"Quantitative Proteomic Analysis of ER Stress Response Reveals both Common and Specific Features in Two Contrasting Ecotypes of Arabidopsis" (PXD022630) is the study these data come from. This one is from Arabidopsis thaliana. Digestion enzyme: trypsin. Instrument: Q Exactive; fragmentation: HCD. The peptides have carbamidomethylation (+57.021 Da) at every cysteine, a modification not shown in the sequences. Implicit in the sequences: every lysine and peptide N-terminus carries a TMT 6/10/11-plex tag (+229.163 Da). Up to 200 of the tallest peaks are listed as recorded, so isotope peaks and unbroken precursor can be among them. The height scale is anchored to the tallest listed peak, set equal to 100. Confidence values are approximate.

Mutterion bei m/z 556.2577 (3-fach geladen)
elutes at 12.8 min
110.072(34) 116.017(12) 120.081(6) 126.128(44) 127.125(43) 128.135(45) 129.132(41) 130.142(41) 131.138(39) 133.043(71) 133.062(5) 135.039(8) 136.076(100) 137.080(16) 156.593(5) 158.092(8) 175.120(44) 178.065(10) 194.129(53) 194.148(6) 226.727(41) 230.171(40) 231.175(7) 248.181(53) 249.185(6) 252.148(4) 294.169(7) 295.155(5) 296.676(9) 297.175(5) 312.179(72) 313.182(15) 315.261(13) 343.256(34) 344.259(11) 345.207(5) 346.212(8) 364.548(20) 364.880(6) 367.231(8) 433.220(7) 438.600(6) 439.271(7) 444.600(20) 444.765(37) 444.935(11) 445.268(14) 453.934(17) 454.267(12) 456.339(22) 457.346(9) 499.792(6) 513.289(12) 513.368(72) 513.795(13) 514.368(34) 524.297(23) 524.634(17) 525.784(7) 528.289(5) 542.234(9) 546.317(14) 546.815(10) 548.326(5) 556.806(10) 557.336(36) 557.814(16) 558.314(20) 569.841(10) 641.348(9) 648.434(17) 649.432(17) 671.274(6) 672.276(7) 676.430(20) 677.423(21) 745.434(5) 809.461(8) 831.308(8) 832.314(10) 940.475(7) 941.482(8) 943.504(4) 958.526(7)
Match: LIGYCCEDDHR (highly likely, 90%)
Elemental formula: C66[13C]4H108N19[15N]O23S2; Precursor error: +4.2 ppm; Intensity explained: 57%; Backbone bonds with an ion: 9 of 10; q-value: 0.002; Measured neutral mass: 1665.751 Da; Stretches of unproven order: none
Labelled peaks: immonium H 110.072, tag reporter 126.128, tag reporter 127.125, tag reporter 128.135, tag reporter 129.132, tag reporter 130.142, tag reporter 131.138, immonium C(cam) 133.043, immonium Y 136.076, immonium Y+i 137.080, y2²⁺ 156.593, y1-NH3 158.092, y1 175.120, intact tag 230.171, intact tag+i 231.175, y2-H2O 294.169, y2-NH3 295.155, y2 312.179, y2+i 313.182, a1 315.261, b1 343.256, b1+i 344.259, b2 456.339, b2+i 457.346, b3 513.368, b3+i 514.368, y4 542.234, a4 648.434, y5 671.274, b4 676.430, y6 831.308